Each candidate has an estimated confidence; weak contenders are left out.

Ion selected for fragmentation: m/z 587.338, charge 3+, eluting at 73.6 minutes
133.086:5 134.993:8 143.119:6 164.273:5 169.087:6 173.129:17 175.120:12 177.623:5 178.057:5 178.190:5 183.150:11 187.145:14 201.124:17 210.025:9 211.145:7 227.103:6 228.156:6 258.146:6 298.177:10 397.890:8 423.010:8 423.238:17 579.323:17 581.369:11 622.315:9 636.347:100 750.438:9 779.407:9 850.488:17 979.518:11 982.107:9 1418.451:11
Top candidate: VTPLSLGIETLGGVFTR
ID confidence: 0.99
Mods: none
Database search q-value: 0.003
Protein match: Iron-sulfur cluster biogenesis chaperone, mitochondrial (FUG_LOCUS356128, A0A2H3G1T1)
Protein positions: 433-449
Observed mass: 1758.992 Da
Specificity: one end was not made by the enzyme
Residues the ladder does not order: V1-T2, L4-I8, T10-L11, G13-V14, F15-T16
Labelled peaks: a2 (173.129), y1 (175.120), internal PL-CO (183.150), b2 (201.124), internal PL (211.145), internal SLG (258.146), b3 (298.177), y3 (423.238), y5 (579.323), internal PLSLGI (581.369), y6 (636.347), y8 (850.488), y9 (979.518)

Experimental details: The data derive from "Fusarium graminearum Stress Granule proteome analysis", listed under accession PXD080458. Species of origin: Fusarium graminearum. The sample: extract: stress granule-enriched fraction. Enzymatic digestion was performed using trypsin. Instrument of acquisition: Q Exactive.